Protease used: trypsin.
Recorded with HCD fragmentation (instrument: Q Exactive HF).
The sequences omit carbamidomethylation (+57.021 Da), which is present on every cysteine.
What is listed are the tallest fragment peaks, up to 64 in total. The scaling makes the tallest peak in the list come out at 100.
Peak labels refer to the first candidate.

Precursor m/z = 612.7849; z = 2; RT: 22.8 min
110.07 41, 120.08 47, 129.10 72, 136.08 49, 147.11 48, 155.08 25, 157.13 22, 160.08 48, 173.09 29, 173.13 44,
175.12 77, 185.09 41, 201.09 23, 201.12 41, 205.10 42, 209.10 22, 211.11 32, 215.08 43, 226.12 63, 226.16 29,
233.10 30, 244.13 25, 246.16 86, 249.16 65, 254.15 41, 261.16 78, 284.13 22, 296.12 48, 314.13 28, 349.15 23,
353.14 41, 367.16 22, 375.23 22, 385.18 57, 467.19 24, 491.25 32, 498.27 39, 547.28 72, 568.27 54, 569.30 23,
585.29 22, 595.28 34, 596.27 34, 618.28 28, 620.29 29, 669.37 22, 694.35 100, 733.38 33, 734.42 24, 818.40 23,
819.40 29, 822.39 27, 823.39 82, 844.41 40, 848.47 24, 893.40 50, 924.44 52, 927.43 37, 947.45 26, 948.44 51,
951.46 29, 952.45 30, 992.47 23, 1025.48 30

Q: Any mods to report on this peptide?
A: No, there is none to report.

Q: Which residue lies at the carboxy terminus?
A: Lysine, symbol K.

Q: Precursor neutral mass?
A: Taking the proton mass 1.00728 off the m/z and then multiplying by 2 gives 1223.555 Da.

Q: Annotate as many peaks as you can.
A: 147.11 y1 | 261.16 y2 | 491.25 y4 | 620.29 y5 | 733.38 y6 | 893.40 y7 | 992.47 y8 | 233.10 b2 | 129.10 y1-H2O | 244.13 y2-NH3 | 215.08 b2-H2O | 205.10 a2

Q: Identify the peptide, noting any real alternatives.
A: MTVCLETENK
Reliability: 0.99
Probable co-eluting peptide: EATTEFSVDAR (2+), giving 175.12 y1 | 201.09 b2 | 246.16 y2 | 547.28 y5 | 694.35 y6 | 823.39 y7 | 924.44 y8 | 1025.48 y9